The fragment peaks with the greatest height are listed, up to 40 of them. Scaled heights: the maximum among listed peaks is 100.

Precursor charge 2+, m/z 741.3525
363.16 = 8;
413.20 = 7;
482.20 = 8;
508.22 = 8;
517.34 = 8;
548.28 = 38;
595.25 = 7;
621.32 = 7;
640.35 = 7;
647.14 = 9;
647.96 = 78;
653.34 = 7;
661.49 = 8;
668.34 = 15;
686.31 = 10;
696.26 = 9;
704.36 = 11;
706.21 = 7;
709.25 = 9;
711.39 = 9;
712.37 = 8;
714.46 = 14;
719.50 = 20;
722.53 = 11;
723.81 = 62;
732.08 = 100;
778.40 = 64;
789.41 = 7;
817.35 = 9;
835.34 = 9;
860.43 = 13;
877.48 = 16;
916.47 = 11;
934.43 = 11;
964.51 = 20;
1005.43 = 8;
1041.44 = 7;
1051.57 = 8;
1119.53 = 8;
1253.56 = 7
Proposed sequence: EVDSSSVMVNASTR
Certainty: 99%
Competing matches: n/a
Mods: none | Precursor error: +5.2 ppm | Explained intensity: 53% | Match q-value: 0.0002 | Measured neutral mass: 1480.690 Da | Order taken from the database: E1-V2, D3-S4, N10-A11, S12-R14
Fragment ions: 732.08 p-H2O++ | 778.40 y7 | 548.28 y5 | 964.51 y9 | 877.48 y8 | 860.43 y8-NH3 | 704.36 b7 | 916.47 b9-H2O | 934.43 b9 | 686.31 b7-H2O | 817.35 b8-H2O | 835.34 b8 | 363.16 y3 | 1051.57 y10 | 517.34 y10-H2O++ | 1119.53 b11 | 1253.56 y12 | 413.20 b4-H2O

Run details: Organism: Acidithiobacillus caldus. Sample conditions: strain: DSM 8584; genome: GCF_000175575.2; setting: axenic continuous culture, 38 °C; medium: Mackintosh basal salt medium with 5 mM potassium tetrathionate, pH 2.0. Proteolysis: trypsin. Setup: LTQ Orbitrap Elite, CID. Fragments were measured at unit resolution, so match them within 0.5 m/z.